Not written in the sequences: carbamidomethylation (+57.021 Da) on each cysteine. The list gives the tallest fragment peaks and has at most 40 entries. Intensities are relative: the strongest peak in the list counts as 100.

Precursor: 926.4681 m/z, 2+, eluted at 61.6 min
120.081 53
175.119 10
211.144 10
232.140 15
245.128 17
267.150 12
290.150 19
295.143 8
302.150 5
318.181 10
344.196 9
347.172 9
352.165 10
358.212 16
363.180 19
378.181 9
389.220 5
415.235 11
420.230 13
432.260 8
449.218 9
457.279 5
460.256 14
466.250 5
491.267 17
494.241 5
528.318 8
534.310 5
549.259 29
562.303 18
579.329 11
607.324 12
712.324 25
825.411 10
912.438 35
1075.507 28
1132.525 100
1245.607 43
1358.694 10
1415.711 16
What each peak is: 175.119 y1 +R, 232.140 y2 +G, 363.180 y3 +M, 549.259 y4 +W, 712.324 y5 +Y, 825.411 y6 +L, 912.438 y7 +S, 1075.507 y8 +Y, 1132.525 y9 +G, 1245.607 y10 +L, 1358.694 y11 +L, 1415.711 y12 +G, 290.150 b3 +AAF, 494.241 b5 +FG, 607.324 b6 +L, 579.329 a6, 267.150 int. FF-CO, 295.143 int. FF, 318.181 int. FGL, 352.165 int. FFG, 120.081 immonium F
ID: AAFFGLLGYSLYWMGR [confident, 99%]
Modified residues: none
Theoretical neutral mass: 1850.9178 Da
Precursor mass error: +2.1 ppm
Intensity explained: 71%
Bond coverage: 13 of 15
Precursor neutral mass: 1850.922 Da

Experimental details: Sample: Homo sapiens. Digestion protease: trypsin. Which fragmentation method? HCD.